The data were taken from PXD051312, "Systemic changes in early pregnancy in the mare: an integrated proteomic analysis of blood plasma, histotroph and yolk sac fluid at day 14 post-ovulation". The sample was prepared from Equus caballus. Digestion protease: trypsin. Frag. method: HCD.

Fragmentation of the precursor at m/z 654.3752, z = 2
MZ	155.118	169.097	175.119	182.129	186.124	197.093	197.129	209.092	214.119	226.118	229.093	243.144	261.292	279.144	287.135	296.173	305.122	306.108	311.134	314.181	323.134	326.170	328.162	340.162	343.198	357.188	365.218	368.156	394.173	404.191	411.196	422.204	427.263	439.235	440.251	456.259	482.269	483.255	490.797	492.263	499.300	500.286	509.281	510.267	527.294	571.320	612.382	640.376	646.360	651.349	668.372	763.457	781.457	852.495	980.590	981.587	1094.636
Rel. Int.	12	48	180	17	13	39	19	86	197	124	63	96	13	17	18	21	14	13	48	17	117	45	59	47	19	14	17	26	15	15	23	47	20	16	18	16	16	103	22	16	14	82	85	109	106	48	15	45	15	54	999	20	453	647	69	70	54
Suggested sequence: VNNKALPAPVER - 99%
Modifications: none; Molecular formula: C57H98N18O17; Explained intensity: 85%; Bond coverage: 8 of 11; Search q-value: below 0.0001; Neutral mass: 1306.736 Da; Order not shown by the fragments: V1-N2, P9-E11
Ions assigned: 175.12: y1 | 500.29: y4 | 571.32: y5 | 668.37: y6 | 781.46: y7 | 852.50: y8 | 980.59: y9 | 490.80: y9++ | 1094.64: y10 | 214.12: b2 | 328.16: b3 | 456.26: b4 | 527.29: b5 | 640.38: b6 | 287.14: y2-NH3 | 482.27: y4-H2O | 483.26: y4-NH3 | 651.35: y6-NH3 | 197.09: b2-NH3 | 311.13: b3-NH3 | 439.24: b4-NH3 | 509.28: b5-H2O | 510.27: b5-NH3 | 186.12: a2 | 499.30: a5 | 612.38: a6 | 169.10: internal PA | 197.13: internal PV | 229.09: internal NN | 243.14: internal NK | 314.18: internal NKA | 326.17: internal PVE | 357.19: internal NNK | 365.22: internal PAPV | 427.26: internal NKAL | 981.59: y9 iso1